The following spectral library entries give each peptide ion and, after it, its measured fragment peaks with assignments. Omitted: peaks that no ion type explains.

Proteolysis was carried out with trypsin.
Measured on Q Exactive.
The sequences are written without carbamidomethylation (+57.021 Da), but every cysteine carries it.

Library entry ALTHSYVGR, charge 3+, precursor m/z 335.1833
110.072 = 57.3 (imm. H)
112.088 = 3.8 (imm. R-NH3)
136.076 = 100.0 (imm. Y)
157.134 = 23.2 (a2)
158.093 = 12.6 (y1-NH3)
175.119 = 31.7 (y1)
211.119 = 3.8 (int(TH-CO))
215.115 = 8.4 (y2-NH3)
221.104 = 4.1 (int(TH-H2O))
223.108 = 8.4 (int(SY-CO))
225.099 = 5.9 (int(HS))
232.141 = 9.2 (y2)
239.114 = 20.0 (int(TH))
251.103 = 10.0 (int(SY))
314.183 = 5.4 (y3-NH3)
331.210 = 9.4 (y3)
494.273 = 16.1 (y4)
563.296 = 3.3 (y5-H2O)
581.305 = 71.4 (y5)
700.352 = 17.2 (y6-H2O)
718.368 = 25.3 (y6)
801.403 = 4.0 (y7-H2O)
819.414 = 4.5 (y7)
Certainty: very strong

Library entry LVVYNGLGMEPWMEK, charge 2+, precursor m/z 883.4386
104.053 = 2.4 (imm. M)
129.103 = 9.5 (y1-H2O)
130.087 = 8.1 (y1-NH3)
136.076 = 37.2 (imm. Y)
147.113 = 9.4 (y1)
159.092 = 8.8 (imm. W)
172.072 = 4.9 (int(NG))
185.165 = 73.7 (a2)
213.160 = 100.0 (b2)
228.135 = 4.1 (int(GLG))
233.094 = 5.1 (int(ME-CO))
235.145 = 19.9 (int(VY-CO))
256.145 = 13.1 (int(PW-CO))
258.146 = 9.3 (y2-H2O)
261.090 = 6.5 (int(ME))
263.139 = 4.4 (int(VY))
276.156 = 8.8 (y2)
278.115 = 8.9 (int(YN))
284.141 = 34.4 (int(PW))
312.230 = 13.0 (b3)
335.135 = 8.6 (int(YNG))
377.182 = 2.8 (int(VYN))
407.197 = 26.7 (y3)
415.179 = 9.4 (int(PWM))
544.224 = 13.6 (int(MEPW))
593.276 = 4.4 (y4)
690.328 = 82.7 (y5)
801.359 = 9.7 (y6-H2O)
819.370 = 5.2 (y6)
1007.431 = 28.4 (y8)
1177.535 = 7.3 (y10)
1291.578 = 5.1 (y11)
1454.649 = 2.6 (y12)
Certainty: very strong

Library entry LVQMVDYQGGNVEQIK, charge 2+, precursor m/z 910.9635
101.070 = 87.5 (imm. Q)
129.103 = 24.0 (y1-H2O)
136.076 = 26.7 (imm. Y)
147.113 = 20.3 (y1)
185.166 = 72.9 (a2)
200.139 = 9.5 (int(VQ-CO))
213.161 = 52.2 (b2)
228.134 = 21.8 (int(VQ))
229.095 = 32.1 (int(GGN))
232.112 = 14.3 (int(QM-CO))
243.109 = 41.3 (int(QGG))
260.107 = 10.0 (int(QM))
260.199 = 10.9 (y2)
292.128 = 8.6 (int(YQ))
341.220 = 100.0 (b3)
359.176 = 19.3 (int(VQM))
370.246 = 9.5 (y3-H2O)
371.233 = 8.7 (y3-NH3)
388.255 = 17.9 (y3)
472.261 = 11.5 (b4)
517.299 = 30.4 (y4)
844.456 = 55.9 (y8)
1135.581 = 13.6 (y10)
1250.604 = 14.8 (y11)
Certainty: very strong

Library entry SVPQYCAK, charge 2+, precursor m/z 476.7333
101.071 = 1.7 (imm. Q)
129.103 = 14.6 (y1-H2O)
130.086 = 8.0 (y1-NH3)
133.043 = 4.4 (imm. C(cam))
136.076 = 3.9 (imm. Y)
147.113 = 10.6 (y1)
159.113 = 100.0 (a2)
187.107 = 10.0 (b2)
198.124 = 11.4 (int(PQ-CO))
204.080 = 1.7 (int(CA-CO))
218.151 = 13.3 (y2)
226.119 = 33.9 (int(PQ))
232.076 = 2.0 (int(CA))
324.102 = 8.1 (int(YC))
361.153 = 2.1 (y3-NH3)
378.182 = 25.9 (y3)
389.184 = 7.2 (int(PQY))
395.139 = 2.9 (int(YCA))
452.160 = 3.2 (int(QYC))
541.245 = 38.1 (y4)
549.211 = 5.5 (int(PQYC))
652.279 = 29.9 (y5-NH3)
669.303 = 22.1 (y5)
749.328 = 15.9 (y6-NH3)
766.353 = 50.9 (y6)
Certainty: very strong